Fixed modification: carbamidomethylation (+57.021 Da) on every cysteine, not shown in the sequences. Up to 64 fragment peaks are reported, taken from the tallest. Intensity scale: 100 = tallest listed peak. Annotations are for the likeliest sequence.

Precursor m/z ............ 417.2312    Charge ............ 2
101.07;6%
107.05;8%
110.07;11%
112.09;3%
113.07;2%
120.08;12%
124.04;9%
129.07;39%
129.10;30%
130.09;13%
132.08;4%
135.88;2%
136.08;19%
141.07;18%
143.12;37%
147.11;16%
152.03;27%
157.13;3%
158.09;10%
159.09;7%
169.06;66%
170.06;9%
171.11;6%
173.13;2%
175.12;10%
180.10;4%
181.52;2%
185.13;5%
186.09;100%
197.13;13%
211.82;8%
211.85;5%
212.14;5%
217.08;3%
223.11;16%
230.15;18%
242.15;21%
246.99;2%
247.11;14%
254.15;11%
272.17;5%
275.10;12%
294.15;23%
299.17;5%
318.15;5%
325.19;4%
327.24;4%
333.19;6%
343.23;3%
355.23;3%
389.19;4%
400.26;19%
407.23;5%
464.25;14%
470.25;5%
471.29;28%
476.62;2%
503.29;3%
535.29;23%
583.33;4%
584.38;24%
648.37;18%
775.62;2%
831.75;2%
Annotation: 101.07 -> Q immonium, 129.10 -> y1-H2O, 130.09 -> y1-NH3, 147.11 -> y1, 158.09 -> a2, 169.06 -> b2-NH3, 186.09 -> b2, 230.15 -> y2-CH4SO, 242.15 -> internal LAG, 294.15 -> y2, 299.17 -> b3, 318.15 -> internal GLM(ox), 343.23 -> y3-CH4SO, 355.23 -> internal LAGL, 389.19 -> internal AGLM(ox), 400.26 -> y4-CH4SO, 407.23 -> y3, 464.25 -> y4, 471.29 -> y5-CH4SO, 535.29 -> y5, 584.38 -> y6-CH4SO, 648.37 -> y6
Match: GQLAGLM(ox)K [99%]
Modifications: oxidation on M7
Matched intensity: 55%
Bond coverage: 6 of 7
Measured neutral mass: 832.448 Da

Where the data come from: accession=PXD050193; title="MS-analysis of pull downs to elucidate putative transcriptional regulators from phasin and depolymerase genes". Species sampled: Cupriavidus necator H16. Sample details: strain: Re2058/pCB113 (derived from H16); material: promoter pull-down eluate from crude protein extract; medium: mineral salts medium with canola oil and urea; treatment: promoter DNA pull-down. Proteins were digested with trypsin. MS/MS acquired on Q Exactive HF. Fragments with a clear isotope pattern were recalculated as singly charged ions.